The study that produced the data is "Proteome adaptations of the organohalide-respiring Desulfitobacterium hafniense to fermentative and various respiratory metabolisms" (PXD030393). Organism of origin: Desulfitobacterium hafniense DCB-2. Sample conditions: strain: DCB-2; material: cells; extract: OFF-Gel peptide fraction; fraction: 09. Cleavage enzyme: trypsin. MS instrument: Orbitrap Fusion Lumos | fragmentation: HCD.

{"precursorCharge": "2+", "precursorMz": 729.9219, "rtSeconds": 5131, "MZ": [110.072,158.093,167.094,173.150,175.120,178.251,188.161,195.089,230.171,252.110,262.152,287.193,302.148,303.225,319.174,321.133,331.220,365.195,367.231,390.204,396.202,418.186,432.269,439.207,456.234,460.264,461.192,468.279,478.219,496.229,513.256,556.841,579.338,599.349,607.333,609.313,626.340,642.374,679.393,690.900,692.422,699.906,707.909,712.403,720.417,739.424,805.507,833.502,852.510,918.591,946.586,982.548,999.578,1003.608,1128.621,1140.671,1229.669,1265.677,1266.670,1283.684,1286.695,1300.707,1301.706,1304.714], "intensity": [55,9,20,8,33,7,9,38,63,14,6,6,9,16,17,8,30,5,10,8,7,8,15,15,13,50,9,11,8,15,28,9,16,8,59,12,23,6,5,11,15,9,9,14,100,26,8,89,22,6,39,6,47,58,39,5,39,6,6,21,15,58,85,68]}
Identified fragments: {"175.12": "y1", "262.15": "y2", "319.17": "y3", "456.23": "y4", "513.26": "y5", "626.34": "y6", "739.42": "y7", "852.51": "y8", "999.58": "y9", "1128.62": "y10", "331.22": "b1", "460.26": "b2", "607.33": "b3", "720.42": "b4", "833.50": "b5", "946.59": "b6", "1003.61": "b7", "1140.67": "b8", "599.35": "b9^2+", "158.09": "y1-NH3", "302.15": "y3-NH3", "439.21": "y4-NH3", "496.23": "y5-NH3", "609.31": "y6-NH3", "982.55": "y9-NH3", "303.23": "a1", "432.27": "a2", "579.34": "a3", "692.42": "a4", "805.51": "a5", "918.59": "a6", "167.09": "int GH-CO", "195.09": "int GH", "252.11": "int GHG", "365.20": "int LGHG", "390.20": "int EFL", "110.07": "imm. H", "230.17": "cleaved tag"}
Best candidate: (tmt)-TEFLLLGHGSR, 99%
Calculated mass: 1457.8194 Da
Explained intensity: 70%
Backbone bonds with an ion: 10 of 10
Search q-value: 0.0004
Protein match: Cobalamin (Vitamin B12) biosynthesis CbiX protein (Dhaf_1302, B8G240)
Organism: Desulfitobacterium hafniense
Precursor neutral mass: 1457.829 Da